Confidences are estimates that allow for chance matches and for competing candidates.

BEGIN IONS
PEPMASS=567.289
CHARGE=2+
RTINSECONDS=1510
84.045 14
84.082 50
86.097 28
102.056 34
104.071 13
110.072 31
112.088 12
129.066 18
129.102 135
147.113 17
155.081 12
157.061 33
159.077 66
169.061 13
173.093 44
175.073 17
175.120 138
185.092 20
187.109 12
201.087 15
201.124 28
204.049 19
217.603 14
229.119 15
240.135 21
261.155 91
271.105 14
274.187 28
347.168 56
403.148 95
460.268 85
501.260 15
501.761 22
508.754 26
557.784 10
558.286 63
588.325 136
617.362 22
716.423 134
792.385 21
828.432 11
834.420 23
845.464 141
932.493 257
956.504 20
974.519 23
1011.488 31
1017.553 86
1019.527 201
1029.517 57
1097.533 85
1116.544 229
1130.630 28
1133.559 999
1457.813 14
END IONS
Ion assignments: 175.120 -> y1, 274.187 -> y2, 460.268 -> y3, 588.325 -> y4, 716.423 -> y5, 845.464 -> y6, 932.493 -> y7, 1019.527 -> y8, 828.432 -> y6-NH3, 501.260 -> y8-H2O²⁺, 271.105 -> b3-H2O, 558.286 -> precursor-H2O²⁺, 84.045 -> immonium E-H2O, 84.082 -> immonium K-NH3, 102.056 -> immonium E, 112.088 -> immonium R-NH3
First choice: NSSEKQWVR
Match confidence: 99%
Other contenders: none found
Mods: none
Backbone bonds with an ion: 8 of 8
Protein match: U3 small nucleolar RNA-associated protein 4 homolog (UTP4, Q969X6)
Residues: 271-279
Taxon: Homo sapiens
Observed mass: 1132.563 Da
Order not fixed by the main ion series: none

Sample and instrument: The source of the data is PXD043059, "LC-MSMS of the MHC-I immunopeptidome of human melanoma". Sample origin: Homo sapiens. Sample conditions: extract: MHC class I immunoprecipitated peptides. No protease digestion was performed before the peptides were measured. The experiment used orbitrap as its mass spectrometer.